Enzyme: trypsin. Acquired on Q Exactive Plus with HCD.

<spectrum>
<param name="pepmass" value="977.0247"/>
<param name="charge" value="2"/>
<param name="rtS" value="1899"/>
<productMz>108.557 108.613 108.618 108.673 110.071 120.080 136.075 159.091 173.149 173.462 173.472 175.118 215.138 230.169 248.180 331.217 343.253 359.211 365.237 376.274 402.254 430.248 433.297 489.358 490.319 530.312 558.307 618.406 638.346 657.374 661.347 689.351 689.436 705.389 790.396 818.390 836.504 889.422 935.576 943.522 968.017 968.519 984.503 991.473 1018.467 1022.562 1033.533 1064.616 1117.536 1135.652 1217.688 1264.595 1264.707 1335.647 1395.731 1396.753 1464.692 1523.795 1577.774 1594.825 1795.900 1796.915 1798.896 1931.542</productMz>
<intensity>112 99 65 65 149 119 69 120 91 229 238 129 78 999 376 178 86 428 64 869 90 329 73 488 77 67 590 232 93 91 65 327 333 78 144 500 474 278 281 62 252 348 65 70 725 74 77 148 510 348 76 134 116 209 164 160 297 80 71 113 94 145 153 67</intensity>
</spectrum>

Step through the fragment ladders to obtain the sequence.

The precursor m/z of 977.0247 at charge 2+ translates to a neutral mass of 1952.035 Da.

y-ion ladder, read starting at the C-terminus, from H2O plus a proton (19.018):
y1 376.274: +357.256 = K(+229.16)
y2 489.358: +113.084 = L/I
y3 618.406: +129.048 = E
y4 689.436: +71.030 = A
y5 836.504: +147.068 = F
y6 935.576: +99.072 = V
y7 1064.616: +129.040 = E
y8 1135.652: +71.036 = A
y9 1264.707: +129.055 = E
y10 1395.731: +131.024 = M
y11 1523.795: +128.064 = Q
y12 1594.825: +71.030 = A
Intact peptide (MH+) less the final y ion: 358.22 = E with the terminal +229.16

b ions: N-terminus first, starting mass one proton (1.007):
b1 359.211: +358.204 = E with the terminal +229.16
b2 430.248: +71.037 = A
b3 558.307: +128.059 = Q
b4 689.351: +131.044 = M
b5 818.390: +129.039 = E
b6 889.422: +71.032 = A
b7 1018.467: +129.045 = E
b8 1117.536: +99.069 = V
b9 1264.595: +147.059 = F
b10 1335.647: +71.052 = A
b11 1464.692: +129.045 = E
b12 1577.774: +113.082 = L/I
The whole peptide (MH+ - H2O) lies 357.26 above the last b ion, matching K(+229.16)

The peptide that matches is (+229.16)-EAQMEAEVFAEIK(+229.16), with a calculated mass of 1952.033 Da. The steps do not tell L from I, so the letters chosen there are not shown by the ladders.

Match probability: 99%
Peak assignments:
imm. F 120.08
whole tag 230.17
a1 331.22
b1 359.21
y1 376.27
a2 402.25
b2 430.25
y2 489.36
a3 530.31
b3 558.31
y3 618.41
a4 661.35
b4 689.35
y4 689.44
a5 790.40
b5 818.39
y5 836.50
b6 889.42
y6 935.58
p-H2O 2+ 968.02
p-NH3 2+ 968.52
b7 1018.47
y7 1064.62
b8 1117.54
y8 1135.65
b9 1264.60
y9 1264.71
b10 1335.65
y10 1395.73
b11 1464.69
y11 1523.80
b12 1577.77
y12 1594.83